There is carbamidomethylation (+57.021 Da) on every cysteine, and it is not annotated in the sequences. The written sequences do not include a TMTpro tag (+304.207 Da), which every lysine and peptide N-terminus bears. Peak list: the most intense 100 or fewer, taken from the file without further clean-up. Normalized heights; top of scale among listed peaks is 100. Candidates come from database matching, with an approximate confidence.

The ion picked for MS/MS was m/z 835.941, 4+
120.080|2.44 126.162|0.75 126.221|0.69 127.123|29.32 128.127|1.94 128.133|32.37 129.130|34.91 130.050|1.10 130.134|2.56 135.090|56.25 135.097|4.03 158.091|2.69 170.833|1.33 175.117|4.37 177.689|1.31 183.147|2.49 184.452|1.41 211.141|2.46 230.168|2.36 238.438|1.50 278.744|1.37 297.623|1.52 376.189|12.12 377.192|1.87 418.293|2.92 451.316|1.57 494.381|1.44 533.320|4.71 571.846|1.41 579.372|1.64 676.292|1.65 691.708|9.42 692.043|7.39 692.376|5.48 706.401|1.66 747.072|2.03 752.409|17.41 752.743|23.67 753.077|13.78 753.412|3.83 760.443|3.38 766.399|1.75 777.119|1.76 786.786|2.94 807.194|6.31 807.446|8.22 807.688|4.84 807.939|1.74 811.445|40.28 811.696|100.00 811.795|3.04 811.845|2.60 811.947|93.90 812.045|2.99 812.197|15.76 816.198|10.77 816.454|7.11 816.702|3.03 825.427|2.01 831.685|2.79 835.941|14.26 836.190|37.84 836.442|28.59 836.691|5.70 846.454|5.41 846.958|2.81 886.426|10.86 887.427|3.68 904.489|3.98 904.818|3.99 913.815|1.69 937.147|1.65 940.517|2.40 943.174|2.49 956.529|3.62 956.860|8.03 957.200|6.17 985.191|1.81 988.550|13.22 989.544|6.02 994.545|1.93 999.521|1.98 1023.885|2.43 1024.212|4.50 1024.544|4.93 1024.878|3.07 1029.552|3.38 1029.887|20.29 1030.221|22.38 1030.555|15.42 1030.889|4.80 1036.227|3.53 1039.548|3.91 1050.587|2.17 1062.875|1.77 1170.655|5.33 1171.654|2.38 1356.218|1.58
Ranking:
1. IDLNLDIS[+79.9663]PQRPRPTLQLPLANDGGSR - 90%
Modifications: phosphorylation on S8
Molecular formula: C135[13C]7H240N41[15N]2O47P
Explained intensity: 61%
Bonds covered: 10 of 26
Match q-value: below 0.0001
Observed mass: 3339.735 Da
Residues the ladder does not order: L3-N4, L5-D6, I7-S8, P9-R11, P12-L18, P19-L20, A21-D23, G24-S26
Matched peaks:
127.123: tag reporter
128.127: tag reporter
128.133: tag reporter
129.130: tag reporter
130.134: tag reporter
158.091: y1-NH3
175.117: y1
376.189: y4
377.192: y4 isotope
418.293: b1
533.320: b2
676.292: y7
691.708: y19³⁺
692.043: y19³⁺ isotope
692.376: y19³⁺ 2nd isotope
760.443: b4
811.445: precursor-H3PO4⁴⁺
811.696: precursor-H3PO4⁴⁺ isotope
811.947: precursor-H3PO4⁴⁺ 2nd isotope
812.197: precursor-H3PO4⁴⁺ 3rd isotope
825.427: b11²⁺
831.685: precursor-NH3⁴⁺
835.941: precursor⁴⁺
836.190: precursor⁴⁺ isotope
836.442: precursor⁴⁺ 2nd isotope
836.691: precursor⁴⁺ 3rd isotope
846.454: y16²⁺
846.958: y16²⁺ isotope
886.426: y9
887.427: y9 isotope
988.550: b6
1170.655: b8-H3PO4
1171.654: b8-H3PO4 isotope

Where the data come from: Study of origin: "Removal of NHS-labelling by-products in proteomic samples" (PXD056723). The study covers Homo sapiens and Bos taurus. The sample: strain: Expi293; material: cell line tryptic peptides; treatment: pooled quench conditions; extract: phosphopeptide enriched (Zr IMAC); pooled channels: Tris, hydroxylamine, methylamine quench. For digestion, trypsin was used. Spectra were acquired by HCD fragmentation; the instrument was Orbitrap Ascend.